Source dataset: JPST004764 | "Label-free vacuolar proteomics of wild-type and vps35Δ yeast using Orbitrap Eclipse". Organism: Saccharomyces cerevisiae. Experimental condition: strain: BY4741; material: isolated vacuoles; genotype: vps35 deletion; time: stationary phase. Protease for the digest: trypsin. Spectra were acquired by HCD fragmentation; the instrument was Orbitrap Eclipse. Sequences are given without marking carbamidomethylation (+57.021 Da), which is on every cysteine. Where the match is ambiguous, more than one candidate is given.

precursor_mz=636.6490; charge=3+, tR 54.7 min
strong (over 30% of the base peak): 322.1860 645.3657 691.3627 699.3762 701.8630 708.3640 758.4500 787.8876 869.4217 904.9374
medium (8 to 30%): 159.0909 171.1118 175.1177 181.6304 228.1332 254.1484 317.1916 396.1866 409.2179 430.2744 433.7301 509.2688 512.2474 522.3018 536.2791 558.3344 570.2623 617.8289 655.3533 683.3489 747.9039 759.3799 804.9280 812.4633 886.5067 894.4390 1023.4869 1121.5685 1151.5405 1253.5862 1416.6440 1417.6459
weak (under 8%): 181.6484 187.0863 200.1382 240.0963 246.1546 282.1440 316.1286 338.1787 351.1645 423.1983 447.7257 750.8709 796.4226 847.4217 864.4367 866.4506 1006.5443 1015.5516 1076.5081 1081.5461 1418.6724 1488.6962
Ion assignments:
  175.1177 y1+
  322.1860 y2+
  864.4367 y6+
  1076.5081 y8+
  701.8630 y11++
  759.3799 y12++
  787.8876 y13++
  869.4217 y14++
  904.9374 y15++
  171.1118 b2+
  847.4217 y6-NH3+
  750.8709 y12-NH3++
  512.2474 PDIW internal
  159.0909 immonium W
Rank 1: VAYGN[Deamidated]GLRPDIWQDFR, confident
Modified residues: deamidation on N5
Chemical formula: C87H126N24O25
Precursor mass error: -3.9 ppm
Intensity explained: 31%
Backbone bonds with an ion: 9 of 15
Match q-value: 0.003
Source protein: Very long-chain fatty acid transport protein (FAT1, P38225)